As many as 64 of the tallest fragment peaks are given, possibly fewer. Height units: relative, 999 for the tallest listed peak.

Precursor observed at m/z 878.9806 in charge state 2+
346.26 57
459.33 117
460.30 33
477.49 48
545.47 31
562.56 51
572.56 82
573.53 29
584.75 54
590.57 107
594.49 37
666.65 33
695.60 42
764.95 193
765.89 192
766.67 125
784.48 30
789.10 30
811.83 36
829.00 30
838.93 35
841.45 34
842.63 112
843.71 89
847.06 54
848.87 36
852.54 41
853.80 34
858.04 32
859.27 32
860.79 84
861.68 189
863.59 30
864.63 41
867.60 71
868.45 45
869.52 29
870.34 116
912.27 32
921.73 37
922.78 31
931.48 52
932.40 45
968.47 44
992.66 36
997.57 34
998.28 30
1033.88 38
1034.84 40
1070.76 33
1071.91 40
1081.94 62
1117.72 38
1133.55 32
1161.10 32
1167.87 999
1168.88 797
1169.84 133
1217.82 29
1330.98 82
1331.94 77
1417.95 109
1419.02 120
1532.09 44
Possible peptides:
1. LLLSYPEVFTGGVFSK (99%)
Molecular formula: C85H129N17O23
Calculated mass: 1755.9447 Da
Mass error: +1.1 ppm
Explained intensity: 51%
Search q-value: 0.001
Observed mass: 1755.947 Da
Residues the ladder does not order: E7-V8, G11-K16
Fragment assignments: 1167.87 -> y11 | 1168.88 -> y11 M+1 | 1419.02 -> y13 M+1 | 870.34 -> precursor-18^2 | 842.63 -> y8 | 1417.95 -> y13 | 590.57 -> b5 | 572.56 -> b5-18 | 1330.98 -> y12 | 1331.94 -> y12 M+1 | 562.56 -> a5 | 695.60 -> y7 | 1034.84 -> a9 | 594.49 -> y6 | 1070.76 -> y10

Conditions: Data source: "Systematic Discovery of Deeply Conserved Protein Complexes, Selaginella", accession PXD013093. In terms of species, the sample is from Selaginella moellendorffii. The sample: run type: fraction series; material: green tissue; extract: native protein extract, size exclusion chromatography; fraction: SEC fraction 20. The enzyme used for digestion was trypsin. Acquisition instrument: Orbitrap Fusion Lumos. Fragments were measured at unit resolution, so match them within 0.5 m/z.